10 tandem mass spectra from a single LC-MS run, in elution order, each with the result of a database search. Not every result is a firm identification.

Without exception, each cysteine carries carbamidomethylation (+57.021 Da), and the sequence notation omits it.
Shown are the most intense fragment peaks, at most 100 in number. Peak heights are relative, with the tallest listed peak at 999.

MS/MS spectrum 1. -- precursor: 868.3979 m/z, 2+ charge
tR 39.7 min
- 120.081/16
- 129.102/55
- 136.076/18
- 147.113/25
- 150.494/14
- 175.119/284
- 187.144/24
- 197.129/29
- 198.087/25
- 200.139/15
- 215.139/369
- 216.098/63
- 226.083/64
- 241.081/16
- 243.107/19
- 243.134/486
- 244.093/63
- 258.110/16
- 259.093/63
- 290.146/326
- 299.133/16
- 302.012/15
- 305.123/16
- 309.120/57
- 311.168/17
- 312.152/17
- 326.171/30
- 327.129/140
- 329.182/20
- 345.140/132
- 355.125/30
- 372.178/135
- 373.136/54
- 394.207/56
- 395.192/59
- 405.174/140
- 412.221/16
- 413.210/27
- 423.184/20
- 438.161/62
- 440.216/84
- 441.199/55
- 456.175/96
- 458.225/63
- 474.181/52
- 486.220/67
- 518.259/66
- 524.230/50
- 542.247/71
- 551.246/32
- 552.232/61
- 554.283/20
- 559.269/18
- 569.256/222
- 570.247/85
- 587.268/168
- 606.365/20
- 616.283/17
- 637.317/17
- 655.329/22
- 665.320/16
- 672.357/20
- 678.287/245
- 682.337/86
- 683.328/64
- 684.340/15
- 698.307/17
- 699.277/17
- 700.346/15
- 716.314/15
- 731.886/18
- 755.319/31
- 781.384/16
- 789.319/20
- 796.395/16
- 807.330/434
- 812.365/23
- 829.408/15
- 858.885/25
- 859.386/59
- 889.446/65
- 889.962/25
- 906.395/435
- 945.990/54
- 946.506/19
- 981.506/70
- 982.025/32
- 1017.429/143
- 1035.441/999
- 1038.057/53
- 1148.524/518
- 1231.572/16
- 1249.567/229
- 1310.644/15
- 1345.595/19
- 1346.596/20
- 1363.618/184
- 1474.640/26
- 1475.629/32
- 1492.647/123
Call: LEENTIEVECIDDR at M+1 (99%)
Calculated monoisotopic mass: 1733.7778 Da
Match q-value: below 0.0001
Observed mass: 1734.781 Da (M+1 peak)
Fragment matches: 175.119 (y1) | 198.087 (int(NT-H2O)) | 215.139 (a2) | 216.098 (int(NT)) | 226.083 (int(EN-H2O)) | 241.081 (int(EE-H2O)) | 243.134 (b2) | 244.093 (int(EN)) | 259.093 (int(EE)) | 290.146 (y2) | 327.129 (int(ENT-H2O)) | 329.182 (int(NTI)) | 345.140 (int(ENT)) | 355.125 (int(EEN-H2O)) | 372.178 (b3) | 373.136 (int(EEN)) | 405.174 (y3) | 458.225 (a4) | 474.181 (int(EENT)) | 486.220 (b4) | 518.259 (y4) | 559.269 (a5) | 569.256 (b5-H2O) | 570.247 (b5-NH3) | 587.268 (b5) | 616.283 (y10-H2O^2+) | 672.357 (a6) | 678.287 (y5) | 682.337 (b6-H2O) | 683.328 (b6-NH3) | 700.346 (b6) | 789.319 (y6-H2O) | 807.330 (y6) | 812.365 (b7-NH3) | 858.885 (prec-H2O^2+) | 859.386 (prec-NH3^2+) | 906.395 (y7) | 1017.429 (y8-H2O) | 1035.441 (y8) | 1148.524 (y9) | 1231.572 (y10-H2O) | 1249.567 (y10) | 1345.595 (y11-H2O) | 1346.596 (y11-NH3) | 1363.618 (y11) | 1474.640 (y12-H2O) | 1475.629 (y12-NH3) | 1492.647 (y12)

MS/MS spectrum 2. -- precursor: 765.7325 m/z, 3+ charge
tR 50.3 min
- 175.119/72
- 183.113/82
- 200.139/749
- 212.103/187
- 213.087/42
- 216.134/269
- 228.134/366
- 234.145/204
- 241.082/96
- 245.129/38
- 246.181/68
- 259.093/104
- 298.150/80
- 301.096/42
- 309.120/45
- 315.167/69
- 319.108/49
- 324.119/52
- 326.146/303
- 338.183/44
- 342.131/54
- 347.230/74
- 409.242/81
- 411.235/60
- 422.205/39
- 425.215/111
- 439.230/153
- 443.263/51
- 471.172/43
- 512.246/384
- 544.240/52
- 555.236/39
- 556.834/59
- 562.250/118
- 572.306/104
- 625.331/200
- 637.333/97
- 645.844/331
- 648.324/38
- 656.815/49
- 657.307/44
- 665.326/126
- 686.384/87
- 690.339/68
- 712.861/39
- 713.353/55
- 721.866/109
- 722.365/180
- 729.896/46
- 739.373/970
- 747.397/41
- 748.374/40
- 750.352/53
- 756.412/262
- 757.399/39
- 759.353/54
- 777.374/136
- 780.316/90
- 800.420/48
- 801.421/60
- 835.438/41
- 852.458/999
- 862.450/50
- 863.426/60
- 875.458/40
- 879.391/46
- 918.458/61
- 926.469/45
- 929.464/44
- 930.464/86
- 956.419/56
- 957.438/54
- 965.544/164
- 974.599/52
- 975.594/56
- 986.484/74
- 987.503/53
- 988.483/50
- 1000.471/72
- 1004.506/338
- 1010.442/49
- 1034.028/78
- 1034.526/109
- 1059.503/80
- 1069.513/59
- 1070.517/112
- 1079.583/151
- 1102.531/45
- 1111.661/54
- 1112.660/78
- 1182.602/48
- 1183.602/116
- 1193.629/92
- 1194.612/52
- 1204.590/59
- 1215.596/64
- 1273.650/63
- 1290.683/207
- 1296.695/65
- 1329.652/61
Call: NISKPFSTEPNNLINLSSYR at M+1 (99%)
Calculated monoisotopic mass: 2293.1703 Da
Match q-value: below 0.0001
Observed mass: 2294.176 Da (M+1 peak)
Fragment matches: 175.119 (y1) | 200.139 (a2) | 212.103 (int(PN)) | 216.134 (int(SK)) | 228.134 (b2) | 245.129 (int(PF)) | 315.167 (b3) | 326.146 (int(PNN)) | 338.183 (y2) | 425.215 (y3) | 439.230 (int(PNNL)) | 443.263 (b4) | 512.246 (y4) | 562.250 (int(PFSTE)) | 625.331 (y5) | 637.333 (y11-NH3^2+) | 645.844 (y11^2+) | 656.815 (b12-NH3^2+) | 665.326 (b12^2+) | 712.861 (b13-H2O^2+) | 713.353 (b13-NH3^2+) | 721.866 (b13^2+) | 722.365 (b13^2+ isotope) | 739.373 (y6) | 756.412 (b7-H2O) | 835.438 (b15^2+) | 852.458 (y7) | 875.458 (b8) | 926.469 (y16^2+) | 965.544 (y8) | 1004.506 (b9) | 1034.028 (y18^2+) | 1034.526 (y18^2+ isotope) | 1079.583 (y9) | 1193.629 (y10) | 1215.596 (b11) | 1273.650 (y11-NH3) | 1290.683 (y11) | 1329.652 (b12)

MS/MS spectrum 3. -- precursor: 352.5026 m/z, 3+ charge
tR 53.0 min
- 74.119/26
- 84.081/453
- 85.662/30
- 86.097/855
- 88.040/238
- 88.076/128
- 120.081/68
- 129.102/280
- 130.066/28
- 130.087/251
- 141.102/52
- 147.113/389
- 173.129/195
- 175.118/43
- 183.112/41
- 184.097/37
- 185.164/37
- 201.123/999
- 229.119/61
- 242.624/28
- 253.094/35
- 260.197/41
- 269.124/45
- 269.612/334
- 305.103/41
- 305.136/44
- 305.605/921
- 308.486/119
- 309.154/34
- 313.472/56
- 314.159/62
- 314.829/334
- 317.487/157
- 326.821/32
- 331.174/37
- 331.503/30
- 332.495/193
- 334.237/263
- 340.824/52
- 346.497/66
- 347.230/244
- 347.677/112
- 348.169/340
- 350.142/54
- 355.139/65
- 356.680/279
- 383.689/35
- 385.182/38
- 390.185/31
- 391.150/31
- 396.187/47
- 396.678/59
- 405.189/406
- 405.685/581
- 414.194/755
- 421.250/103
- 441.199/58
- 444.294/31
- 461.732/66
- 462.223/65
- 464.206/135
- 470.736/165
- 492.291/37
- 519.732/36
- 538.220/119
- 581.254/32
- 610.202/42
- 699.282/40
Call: DLDLDVSIK with a calcium ion in place of two protons (+37.947 Da) (unlocalised) (90%)
Observed mass: 1054.486 Da
Fragment matches: 84.081 (K-NH3 immonium) | 86.097 (L/I immonium) | 88.040 (a1) | 129.102 (y1-H2O) | 130.087 (y1-NH3) | 147.113 (y1) | 201.123 (a2) | 229.119 (b2) | 260.197 (y2) | 314.159 (y8^3+) | 346.497 (prec-H2O^3+) | 347.230 (y3) | 347.677 (y6-H2O^2+) | 348.169 (y6-NH3^2+) | 356.680 (y6^2+) | 405.189 (y7-H2O^2+) | 405.685 (y7-NH3^2+) | 414.194 (y7^2+) | 461.732 (y8-H2O^2+) | 462.223 (y8-NH3^2+) | 470.736 (y8^2+) | 581.254 (y5-H2O) | 610.202 (b5)

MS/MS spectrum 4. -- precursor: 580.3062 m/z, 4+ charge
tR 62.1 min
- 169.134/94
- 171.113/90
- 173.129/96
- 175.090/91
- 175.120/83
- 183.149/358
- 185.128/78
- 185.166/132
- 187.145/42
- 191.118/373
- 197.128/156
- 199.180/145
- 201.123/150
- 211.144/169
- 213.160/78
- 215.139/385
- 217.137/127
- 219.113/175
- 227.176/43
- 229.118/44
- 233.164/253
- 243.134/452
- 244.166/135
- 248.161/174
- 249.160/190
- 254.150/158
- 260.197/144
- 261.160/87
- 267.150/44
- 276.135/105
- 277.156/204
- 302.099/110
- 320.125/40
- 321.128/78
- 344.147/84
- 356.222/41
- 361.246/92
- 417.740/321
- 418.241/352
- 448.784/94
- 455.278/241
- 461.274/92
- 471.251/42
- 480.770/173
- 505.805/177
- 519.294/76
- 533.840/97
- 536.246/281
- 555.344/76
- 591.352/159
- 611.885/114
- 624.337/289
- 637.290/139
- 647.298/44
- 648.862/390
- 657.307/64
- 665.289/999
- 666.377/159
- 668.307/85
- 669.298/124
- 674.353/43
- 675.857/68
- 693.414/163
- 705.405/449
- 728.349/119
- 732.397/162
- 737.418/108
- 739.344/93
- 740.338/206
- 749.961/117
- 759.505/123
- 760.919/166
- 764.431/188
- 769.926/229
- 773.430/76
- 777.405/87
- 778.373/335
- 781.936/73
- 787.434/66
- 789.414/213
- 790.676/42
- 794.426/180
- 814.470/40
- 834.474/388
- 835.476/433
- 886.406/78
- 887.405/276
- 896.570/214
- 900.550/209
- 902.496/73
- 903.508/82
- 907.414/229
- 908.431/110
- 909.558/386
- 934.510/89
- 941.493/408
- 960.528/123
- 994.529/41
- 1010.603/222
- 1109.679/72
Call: RYSEELELDDAVHTAILTLK at M+2 (99%)
Calculated monoisotopic mass: 2315.2009 Da
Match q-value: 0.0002
Observed mass: 2317.196 Da (M+2 peak)
Fragment matches: 260.197 (y2) | 302.099 (int(DDA)) | 344.147 (int(LDD)) | 356.222 (y10^3+) | 361.246 (y3) | 448.784 (y8^2+) | 533.840 (y10^2+) | 536.246 (b4) | 591.352 (y11^2+) | 637.290 (a5) | 648.862 (y12^2+) | 665.289 (b5) | 705.405 (y13^2+) | 759.505 (y7) | 760.919 (y14-H2O^2+) | 769.926 (y14^2+) | 778.373 (b6) | 907.414 (b7)

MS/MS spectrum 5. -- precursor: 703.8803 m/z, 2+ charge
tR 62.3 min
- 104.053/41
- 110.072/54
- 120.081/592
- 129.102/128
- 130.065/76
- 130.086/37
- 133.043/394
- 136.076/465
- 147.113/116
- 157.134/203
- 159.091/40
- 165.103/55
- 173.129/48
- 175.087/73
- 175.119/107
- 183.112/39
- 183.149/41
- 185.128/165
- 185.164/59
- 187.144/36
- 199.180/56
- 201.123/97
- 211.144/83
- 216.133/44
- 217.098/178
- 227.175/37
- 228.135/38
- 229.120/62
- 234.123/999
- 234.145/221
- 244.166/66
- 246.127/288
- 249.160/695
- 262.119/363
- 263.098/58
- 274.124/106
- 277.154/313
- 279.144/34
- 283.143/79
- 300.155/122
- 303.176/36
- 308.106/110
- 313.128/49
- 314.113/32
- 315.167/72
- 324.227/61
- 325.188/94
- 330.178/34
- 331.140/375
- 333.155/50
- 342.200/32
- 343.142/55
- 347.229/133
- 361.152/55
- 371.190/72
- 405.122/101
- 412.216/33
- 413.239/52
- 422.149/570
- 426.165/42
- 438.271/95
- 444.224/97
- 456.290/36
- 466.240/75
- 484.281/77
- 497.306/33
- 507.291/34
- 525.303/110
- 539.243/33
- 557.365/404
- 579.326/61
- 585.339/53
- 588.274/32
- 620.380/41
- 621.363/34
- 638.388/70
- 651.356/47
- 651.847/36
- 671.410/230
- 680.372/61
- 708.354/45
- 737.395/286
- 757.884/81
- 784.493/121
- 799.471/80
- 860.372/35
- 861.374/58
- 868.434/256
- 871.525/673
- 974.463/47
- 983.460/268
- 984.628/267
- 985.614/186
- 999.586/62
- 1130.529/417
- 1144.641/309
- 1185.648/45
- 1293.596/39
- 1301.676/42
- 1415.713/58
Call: NFCISINPLISK at M+1 (99%)
Calculated monoisotopic mass: 1404.7435 Da
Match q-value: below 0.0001
Observed mass: 1405.746 Da (M+1 peak)
Fragment matches: 120.081 (F immonium) | 129.102 (y1-H2O) | 130.086 (y1-NH3) | 133.043 (C(cam) immonium) | 147.113 (y1) | 216.133 (y2-H2O) | 234.123 (a2) | 234.145 (y2) | 262.119 (b2) | 315.167 (int(SIN)) | 324.227 (int(PLI)) | 325.188 (int(INP)) | 343.142 (int(CIS-H2O)) | 347.229 (y3) | 361.152 (int(CIS)) | 405.122 (b3-NH3) | 412.216 (int(SINP)) | 422.149 (b3) | 438.271 (int(INPL)) | 557.365 (y5) | 671.410 (y6) | 784.493 (y7) | 871.525 (y8) | 1144.641 (y10)

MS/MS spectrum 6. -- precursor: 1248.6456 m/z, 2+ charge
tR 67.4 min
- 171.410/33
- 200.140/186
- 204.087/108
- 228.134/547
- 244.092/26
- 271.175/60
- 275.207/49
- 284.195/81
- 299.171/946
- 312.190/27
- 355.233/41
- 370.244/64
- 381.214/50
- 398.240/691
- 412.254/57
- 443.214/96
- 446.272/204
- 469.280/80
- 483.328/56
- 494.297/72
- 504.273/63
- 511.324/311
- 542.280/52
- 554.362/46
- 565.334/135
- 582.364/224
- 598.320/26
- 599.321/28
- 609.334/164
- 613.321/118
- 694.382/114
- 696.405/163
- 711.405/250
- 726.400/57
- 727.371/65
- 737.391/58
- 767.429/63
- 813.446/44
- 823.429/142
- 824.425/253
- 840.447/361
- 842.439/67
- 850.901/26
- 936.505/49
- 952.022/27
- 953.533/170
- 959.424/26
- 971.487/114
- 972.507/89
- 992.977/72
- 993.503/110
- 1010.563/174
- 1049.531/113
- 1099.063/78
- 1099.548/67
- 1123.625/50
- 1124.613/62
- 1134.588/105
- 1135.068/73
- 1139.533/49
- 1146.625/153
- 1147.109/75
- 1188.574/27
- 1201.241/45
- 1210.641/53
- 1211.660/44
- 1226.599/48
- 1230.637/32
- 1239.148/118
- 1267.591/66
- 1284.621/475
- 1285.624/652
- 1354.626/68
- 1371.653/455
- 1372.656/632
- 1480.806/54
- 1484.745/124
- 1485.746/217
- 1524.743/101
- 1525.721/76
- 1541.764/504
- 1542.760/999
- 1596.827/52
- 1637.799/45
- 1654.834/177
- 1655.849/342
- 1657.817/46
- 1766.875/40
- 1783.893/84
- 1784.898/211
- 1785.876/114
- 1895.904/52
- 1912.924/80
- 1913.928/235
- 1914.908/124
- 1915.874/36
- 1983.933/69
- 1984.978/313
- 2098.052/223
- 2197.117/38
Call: NIAVLAEEIGLSPSEFSQYGNKK at M+2 (98%)
Calculated monoisotopic mass: 2493.2751 Da
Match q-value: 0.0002
Observed mass: 2495.277 Da (M+2 peak)
Fragment matches: 200.140 (a2) | 228.134 (b2) | 271.175 (a3) | 275.207 (y2) | 284.195 (int(IAV)) | 299.171 (b3) | 355.233 (int(AVLA)) | 370.244 (a4) | 381.214 (b4-NH3) | 398.240 (b4) | 443.214 (int(LAEE)) | 446.272 (y4) | 483.328 (a5) | 494.297 (b5-NH3) | 511.324 (b5) | 554.362 (a6) | 565.334 (b6-NH3) | 582.364 (b6) | 609.334 (y5) | 694.382 (b7-NH3) | 711.405 (b7) | 737.391 (y6) | 823.429 (b8-NH3) | 824.425 (y7) | 840.447 (b8) | 936.505 (b9-NH3) | 953.533 (b9) | 971.487 (y8) | 1010.563 (b10) | 1123.625 (b11) | 1239.148 (prec-NH3^2+) | 1267.591 (y11-NH3) | 1284.621 (y11) | 1285.624 (y11 isotope) | 1354.626 (y12-NH3) | 1371.653 (y12) | 1372.656 (y12 isotope) | 1484.745 (y13) | 1485.746 (y13 isotope) | 1524.743 (y14-NH3) | 1541.764 (y14) | 1542.760 (y14 isotope) | 1637.799 (y15-NH3) | 1654.834 (y15) | 1655.849 (y15 isotope) | 1766.875 (y16-NH3) | 1783.893 (y16) | 1784.898 (y16 isotope) | 1895.904 (y17-NH3) | 1912.924 (y17) | 1913.928 (y17 isotope) | 1983.933 (y18)

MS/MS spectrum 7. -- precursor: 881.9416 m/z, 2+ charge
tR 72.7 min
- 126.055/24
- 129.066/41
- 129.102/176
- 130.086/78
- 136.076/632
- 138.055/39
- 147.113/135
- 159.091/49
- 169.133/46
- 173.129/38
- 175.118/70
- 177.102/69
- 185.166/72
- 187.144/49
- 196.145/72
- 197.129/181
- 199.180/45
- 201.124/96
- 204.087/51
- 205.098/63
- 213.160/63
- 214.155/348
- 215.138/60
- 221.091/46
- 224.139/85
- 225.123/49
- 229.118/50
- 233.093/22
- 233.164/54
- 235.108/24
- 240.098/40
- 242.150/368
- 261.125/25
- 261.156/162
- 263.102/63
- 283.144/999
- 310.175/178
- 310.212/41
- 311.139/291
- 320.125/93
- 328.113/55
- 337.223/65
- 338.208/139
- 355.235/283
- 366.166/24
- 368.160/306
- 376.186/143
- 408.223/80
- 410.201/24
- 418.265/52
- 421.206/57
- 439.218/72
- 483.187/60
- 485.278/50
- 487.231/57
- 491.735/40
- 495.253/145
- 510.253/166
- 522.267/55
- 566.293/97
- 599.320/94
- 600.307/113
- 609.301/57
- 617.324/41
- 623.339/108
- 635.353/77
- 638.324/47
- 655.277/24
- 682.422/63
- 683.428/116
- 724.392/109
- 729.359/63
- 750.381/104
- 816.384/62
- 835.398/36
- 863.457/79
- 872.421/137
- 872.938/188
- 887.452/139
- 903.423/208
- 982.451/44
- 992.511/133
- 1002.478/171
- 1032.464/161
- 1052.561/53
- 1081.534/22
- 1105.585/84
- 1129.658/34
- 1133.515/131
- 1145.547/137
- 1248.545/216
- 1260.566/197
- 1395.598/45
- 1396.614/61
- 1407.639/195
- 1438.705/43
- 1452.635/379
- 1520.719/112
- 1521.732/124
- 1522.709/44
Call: QLLFDLESSYASFNK at M+1 (99%)
Calculated monoisotopic mass: 1760.8621 Da
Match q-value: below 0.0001
Observed mass: 1761.869 Da (M+1 peak)
Fragment matches: 129.102 (y1-H2O) | 130.086 (y1-NH3) | 136.076 (Y immonium) | 147.113 (y1) | 214.155 (a2) | 224.139 (b2-H2O) | 225.123 (b2-NH3) | 242.150 (b2) | 261.156 (y2) | 337.223 (b3-H2O) | 338.208 (b3-NH3) | 355.235 (b3) | 376.186 (int(LFD)) | 408.223 (y3) | 485.278 (b4-NH3) | 495.253 (y4) | 566.293 (y5) | 599.320 (b5-H2O) | 600.307 (b5-NH3) | 617.324 (b5) | 729.359 (y6) | 816.384 (y7) | 872.421 (prec-H2O^2+) | 903.423 (y8) | 1032.464 (y9) | 1145.547 (y10) | 1260.566 (y11) | 1407.639 (y12) | 1520.719 (y13) | 1521.732 (y13 isotope)

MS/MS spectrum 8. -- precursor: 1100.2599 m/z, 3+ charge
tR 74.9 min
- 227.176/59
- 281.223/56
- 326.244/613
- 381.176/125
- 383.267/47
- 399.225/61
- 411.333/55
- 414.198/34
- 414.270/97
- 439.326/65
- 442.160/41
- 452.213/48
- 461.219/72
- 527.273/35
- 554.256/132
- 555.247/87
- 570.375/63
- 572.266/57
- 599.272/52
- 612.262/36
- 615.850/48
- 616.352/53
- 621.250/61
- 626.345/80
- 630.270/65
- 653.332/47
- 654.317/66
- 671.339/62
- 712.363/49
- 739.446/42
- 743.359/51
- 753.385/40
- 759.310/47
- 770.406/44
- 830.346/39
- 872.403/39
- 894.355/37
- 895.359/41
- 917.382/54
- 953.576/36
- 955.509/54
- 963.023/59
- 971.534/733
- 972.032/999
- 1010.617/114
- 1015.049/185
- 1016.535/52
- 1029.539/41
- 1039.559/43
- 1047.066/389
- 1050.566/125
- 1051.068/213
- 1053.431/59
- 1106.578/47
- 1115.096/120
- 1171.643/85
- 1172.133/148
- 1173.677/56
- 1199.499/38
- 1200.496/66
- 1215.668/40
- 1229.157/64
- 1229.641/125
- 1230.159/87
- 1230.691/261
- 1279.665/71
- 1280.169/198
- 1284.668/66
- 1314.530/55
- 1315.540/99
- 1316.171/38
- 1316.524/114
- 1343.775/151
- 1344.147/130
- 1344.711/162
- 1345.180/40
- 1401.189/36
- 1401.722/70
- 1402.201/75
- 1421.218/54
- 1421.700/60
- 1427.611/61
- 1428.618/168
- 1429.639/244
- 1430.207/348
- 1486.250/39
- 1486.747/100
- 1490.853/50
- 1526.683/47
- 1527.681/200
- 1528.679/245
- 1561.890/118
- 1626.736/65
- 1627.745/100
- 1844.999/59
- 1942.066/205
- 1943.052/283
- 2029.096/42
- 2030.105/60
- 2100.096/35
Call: IVLIGDGATDLEASPPADAFIGYGGNVIRPAVK at M+2 (98%)
Calculated monoisotopic mass: 3295.7452 Da
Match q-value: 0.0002
Observed mass: 3297.758 Da (M+2 peak)
Fragment matches: 326.244 (b3) | 381.176 (int(PPAD)) | 383.267 (int(VLIG)) | 399.225 (int(LIGD)) | 411.333 (a4) | 414.270 (y4) | 439.326 (b4) | 452.213 (int(PPADA)) | 570.375 (y5) | 615.850 (y12^2+) | 616.352 (y12^2+ isotope) | 739.446 (b8) | 953.576 (y9) | 955.509 (b10) | 963.023 (y19-NH3^2+) | 971.534 (y19^2+) | 972.032 (y19^2+ isotope) | 1010.617 (y10) | 1015.049 (y20^2+) | 1050.566 (y21^2+) | 1051.068 (y21^2+ isotope) | 1106.578 (y22-NH3^2+) | 1115.096 (y22^2+) | 1171.643 (y23^2+) | 1173.677 (y11) | 1229.157 (y24^2+) | 1230.691 (y12) | 1279.665 (y25^2+) | 1280.169 (y25^2+ isotope) | 1343.775 (y13) | 1401.189 (y28^2+) | 1421.218 (y29-NH3^2+) | 1486.250 (y30^2+) | 1486.747 (y30^2+ isotope) | 1490.853 (y14) | 1561.890 (y15) | 1844.999 (y18) | 1942.066 (y19) | 2029.096 (y20) | 2030.105 (y20 isotope) | 2100.096 (y21)

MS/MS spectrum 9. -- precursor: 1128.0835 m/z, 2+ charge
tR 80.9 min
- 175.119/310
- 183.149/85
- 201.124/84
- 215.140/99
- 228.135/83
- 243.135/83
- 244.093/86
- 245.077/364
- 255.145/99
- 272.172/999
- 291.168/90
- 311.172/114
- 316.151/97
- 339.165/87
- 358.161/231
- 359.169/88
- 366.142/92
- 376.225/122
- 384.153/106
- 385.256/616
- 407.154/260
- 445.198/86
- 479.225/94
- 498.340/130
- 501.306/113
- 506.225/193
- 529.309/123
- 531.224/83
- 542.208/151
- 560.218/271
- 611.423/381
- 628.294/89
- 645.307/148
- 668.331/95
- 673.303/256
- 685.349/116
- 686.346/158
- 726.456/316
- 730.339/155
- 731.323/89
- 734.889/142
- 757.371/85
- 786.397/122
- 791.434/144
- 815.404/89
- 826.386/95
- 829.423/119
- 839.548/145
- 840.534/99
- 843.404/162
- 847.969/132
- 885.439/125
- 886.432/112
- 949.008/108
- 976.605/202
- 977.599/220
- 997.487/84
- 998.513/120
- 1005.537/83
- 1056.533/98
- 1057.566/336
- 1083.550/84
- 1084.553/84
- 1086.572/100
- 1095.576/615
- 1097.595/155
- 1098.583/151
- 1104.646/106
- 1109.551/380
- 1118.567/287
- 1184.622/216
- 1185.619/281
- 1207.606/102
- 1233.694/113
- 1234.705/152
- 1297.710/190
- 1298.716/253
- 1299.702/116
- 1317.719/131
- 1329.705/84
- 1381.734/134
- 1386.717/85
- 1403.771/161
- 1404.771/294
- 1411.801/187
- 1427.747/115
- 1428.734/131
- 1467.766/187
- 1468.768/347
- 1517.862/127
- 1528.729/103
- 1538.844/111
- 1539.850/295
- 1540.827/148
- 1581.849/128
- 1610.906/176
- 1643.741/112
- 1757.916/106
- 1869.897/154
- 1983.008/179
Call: DEISDLLSM[Oxidation]EQHIDLIIPR at M+2 (95%)
Calculated monoisotopic mass: 2252.1358 Da
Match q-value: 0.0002
Observed mass: 2254.152 Da (M+2 peak)
Fragment matches: 175.119 (y1) | 245.077 (b2) | 255.145 (y2-NH3) | 272.172 (y2) | 316.151 (int(ISD)) | 358.161 (b3) | 385.256 (y3) | 445.198 (b4) | 498.340 (y4) | 542.208 (b5-H2O) | 560.218 (b5) | 611.423 (y5) | 645.307 (a6) | 673.303 (b6) | 726.456 (y6) | 786.397 (b7) | 1104.646 (y9) | 1118.567 (prec-NH3^2+) | 1233.694 (y10) | 1234.705 (y10 isotope) | 1403.771 (y12-CH4SO) | 1404.771 (y12-CH4SO isotope) | 1467.766 (y12) | 1468.768 (y12 isotope)

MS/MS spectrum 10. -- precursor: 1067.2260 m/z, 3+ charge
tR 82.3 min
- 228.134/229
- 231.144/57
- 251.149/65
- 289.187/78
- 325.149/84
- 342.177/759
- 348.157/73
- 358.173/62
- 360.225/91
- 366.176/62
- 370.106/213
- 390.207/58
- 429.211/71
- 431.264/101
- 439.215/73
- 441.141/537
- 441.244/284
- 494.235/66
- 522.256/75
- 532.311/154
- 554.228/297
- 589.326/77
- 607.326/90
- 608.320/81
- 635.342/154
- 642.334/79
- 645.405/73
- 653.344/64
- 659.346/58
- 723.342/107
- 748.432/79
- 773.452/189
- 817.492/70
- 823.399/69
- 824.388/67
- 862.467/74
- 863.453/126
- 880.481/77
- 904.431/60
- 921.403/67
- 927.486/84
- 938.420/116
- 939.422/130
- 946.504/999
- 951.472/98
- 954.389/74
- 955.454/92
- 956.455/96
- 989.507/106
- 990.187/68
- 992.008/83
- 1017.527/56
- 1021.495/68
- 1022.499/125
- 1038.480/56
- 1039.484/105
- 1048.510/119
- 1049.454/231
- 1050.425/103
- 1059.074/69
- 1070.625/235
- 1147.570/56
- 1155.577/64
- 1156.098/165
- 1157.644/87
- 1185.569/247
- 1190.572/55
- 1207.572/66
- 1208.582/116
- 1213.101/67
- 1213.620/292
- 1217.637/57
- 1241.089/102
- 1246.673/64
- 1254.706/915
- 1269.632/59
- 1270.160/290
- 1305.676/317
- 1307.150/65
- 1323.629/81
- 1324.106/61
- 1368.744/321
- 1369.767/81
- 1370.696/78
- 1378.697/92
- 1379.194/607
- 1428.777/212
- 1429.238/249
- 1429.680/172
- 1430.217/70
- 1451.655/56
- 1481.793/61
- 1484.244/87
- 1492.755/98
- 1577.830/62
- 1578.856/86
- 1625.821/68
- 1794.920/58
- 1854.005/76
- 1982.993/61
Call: NVQVFALDNTIEFQGEKDVQ[Deamidated]YLLTAAAAK at M+2 (65%) / NVQVFALDNTIEFQ[Deamidated]GEKDVQYLLTAAAAK at M+2 (25%)
Observed mass: 3198.656 Da (M+2 peak)
Fragment matches (best match): 289.187 (y3) | 325.149 (b3-NH3) | 342.177 (b3) | 360.225 (y4) | 431.264 (y5) | 441.244 (b4) | 532.311 (y6) | 642.334 (b6-NH3) | 645.405 (y7) | 659.346 (b6) | 927.486 (y17^2+) | 992.008 (y18^2+) | 1147.570 (y21-NH3^2+) | 1156.098 (y21^2+) | 1213.620 (y22^2+) | 1246.673 (y12-H2O) | 1270.160 (y23^2+) | 1305.676 (y24^2+) | 1370.696 (y25-NH3^2+) | 1379.194 (y25^2+) | 1484.244 (y27-NH3^2+) | 1492.755 (y27^2+) | 1578.856 (y15) | 1982.993 (y18)

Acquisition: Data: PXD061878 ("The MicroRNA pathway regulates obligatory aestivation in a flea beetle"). Source organism: Psylliodes chrysocephalus. Conditions of this sample: material: whole body, adult females (pool of 4). The enzyme used for digestion was trypsin. The instrument was Q Exactive, and the fragmentation method was HCD.